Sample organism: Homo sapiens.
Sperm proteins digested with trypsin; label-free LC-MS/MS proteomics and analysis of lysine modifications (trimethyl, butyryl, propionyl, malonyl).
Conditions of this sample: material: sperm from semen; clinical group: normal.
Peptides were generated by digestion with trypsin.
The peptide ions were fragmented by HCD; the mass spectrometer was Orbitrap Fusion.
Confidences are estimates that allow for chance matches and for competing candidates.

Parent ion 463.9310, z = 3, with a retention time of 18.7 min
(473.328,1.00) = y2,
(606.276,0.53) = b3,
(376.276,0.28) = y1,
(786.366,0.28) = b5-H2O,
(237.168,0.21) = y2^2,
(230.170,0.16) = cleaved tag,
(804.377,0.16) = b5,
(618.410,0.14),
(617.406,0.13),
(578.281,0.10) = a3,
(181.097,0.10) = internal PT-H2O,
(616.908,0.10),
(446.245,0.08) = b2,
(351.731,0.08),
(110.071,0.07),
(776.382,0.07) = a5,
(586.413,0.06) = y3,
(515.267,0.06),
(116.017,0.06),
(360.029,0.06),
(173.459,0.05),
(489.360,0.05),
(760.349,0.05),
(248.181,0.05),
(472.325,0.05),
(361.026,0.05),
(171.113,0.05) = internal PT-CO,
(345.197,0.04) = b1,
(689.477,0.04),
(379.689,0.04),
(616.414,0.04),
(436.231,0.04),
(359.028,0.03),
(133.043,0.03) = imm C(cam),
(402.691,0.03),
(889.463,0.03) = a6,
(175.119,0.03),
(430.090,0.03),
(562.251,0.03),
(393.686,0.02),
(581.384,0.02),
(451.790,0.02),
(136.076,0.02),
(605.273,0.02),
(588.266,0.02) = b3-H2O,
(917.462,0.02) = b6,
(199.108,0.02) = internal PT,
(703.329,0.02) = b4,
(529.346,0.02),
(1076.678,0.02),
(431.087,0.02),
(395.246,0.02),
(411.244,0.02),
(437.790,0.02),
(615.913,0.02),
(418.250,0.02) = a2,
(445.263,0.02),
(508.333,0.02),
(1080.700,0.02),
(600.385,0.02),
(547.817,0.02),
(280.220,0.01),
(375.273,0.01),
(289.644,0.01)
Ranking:
  [TMT6plex]-DTC[Carbamidomethyl]PTLPK[TMT6plex] - 99%
Modified residues: a TMT 6/10/11-plex tag on the N-terminus, carbamidomethylation on C3 and a TMT 6/10/11-plex tag on K8 | Formula: C55[13C]8H106N12[15N]2O18S | Error: -2.0 ppm | Backbone bonds with an ion: 7 of 7 | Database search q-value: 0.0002 | Organism: Homo sapiens | Observed mass: 1388.771 Da | Residues the ladder does not order: none